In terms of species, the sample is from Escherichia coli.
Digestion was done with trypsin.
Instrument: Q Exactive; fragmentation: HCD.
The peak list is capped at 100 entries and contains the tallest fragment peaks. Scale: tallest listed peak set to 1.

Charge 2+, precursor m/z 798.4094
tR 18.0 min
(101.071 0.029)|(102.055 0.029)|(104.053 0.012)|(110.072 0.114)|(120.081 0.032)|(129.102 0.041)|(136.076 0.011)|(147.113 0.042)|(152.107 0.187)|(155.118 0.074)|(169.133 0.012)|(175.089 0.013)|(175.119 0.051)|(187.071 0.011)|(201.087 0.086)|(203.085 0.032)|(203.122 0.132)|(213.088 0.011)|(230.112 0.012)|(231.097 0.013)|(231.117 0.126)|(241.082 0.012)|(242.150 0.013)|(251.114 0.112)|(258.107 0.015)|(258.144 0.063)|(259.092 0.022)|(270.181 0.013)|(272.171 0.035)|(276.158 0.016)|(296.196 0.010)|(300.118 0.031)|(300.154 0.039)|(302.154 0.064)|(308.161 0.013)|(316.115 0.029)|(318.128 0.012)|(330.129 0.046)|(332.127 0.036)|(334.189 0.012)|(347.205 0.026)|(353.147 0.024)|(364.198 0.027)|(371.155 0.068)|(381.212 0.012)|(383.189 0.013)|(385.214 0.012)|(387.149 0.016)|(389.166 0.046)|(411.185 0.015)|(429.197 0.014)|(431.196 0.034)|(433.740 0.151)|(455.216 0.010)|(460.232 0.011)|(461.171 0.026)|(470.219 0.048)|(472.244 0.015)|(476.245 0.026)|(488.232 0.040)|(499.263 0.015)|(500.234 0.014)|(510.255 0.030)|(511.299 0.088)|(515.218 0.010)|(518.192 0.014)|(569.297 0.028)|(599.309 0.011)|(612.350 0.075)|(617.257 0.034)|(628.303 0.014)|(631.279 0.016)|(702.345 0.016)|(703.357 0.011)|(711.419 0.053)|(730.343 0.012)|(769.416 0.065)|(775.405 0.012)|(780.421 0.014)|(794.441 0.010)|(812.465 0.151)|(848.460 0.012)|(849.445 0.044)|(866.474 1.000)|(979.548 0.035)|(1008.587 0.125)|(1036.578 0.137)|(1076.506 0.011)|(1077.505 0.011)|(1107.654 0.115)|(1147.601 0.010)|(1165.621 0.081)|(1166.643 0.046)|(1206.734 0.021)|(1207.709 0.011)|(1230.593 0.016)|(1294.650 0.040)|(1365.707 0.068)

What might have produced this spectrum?
1. VMAEEGLPPK(+68.03)EATR [0.99]

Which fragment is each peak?
102.055	imm E
104.053	imm M
175.089	internal-MA-CO
175.119	y1+
187.071	internal-EG
201.087	internal-AE
203.085	internal-MA
203.122	a2+
231.097	internal-EE-CO
231.117	b2+
241.082	internal-EE-H2O
259.092	internal-EE
300.154	internal-EGL
302.154	b3+
316.115	internal-EEG
330.129	internal-AEE
332.127	internal-MAE
347.205	y3+
387.149	internal-AEEG
429.197	internal-EEGL
431.196	b4+
433.740	y7++
461.171	internal-MAEE
476.245	y4+
617.257	b6+
702.345	b13-H2O++
730.343	b7+
769.416	y6+
848.460	y7-H2O+
849.445	y7-NH3+
866.474	y7+
979.548	y8+
1036.578	y9+
1147.601	y10-H2O+
1165.621	y10+
1294.650	y11+
1365.707	y12+

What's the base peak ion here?
mz=866.474; ion=y7+; description=the last 7 residues (PPKEATR), charge 1+

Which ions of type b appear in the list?
b2, b3, b4, b6 and b7.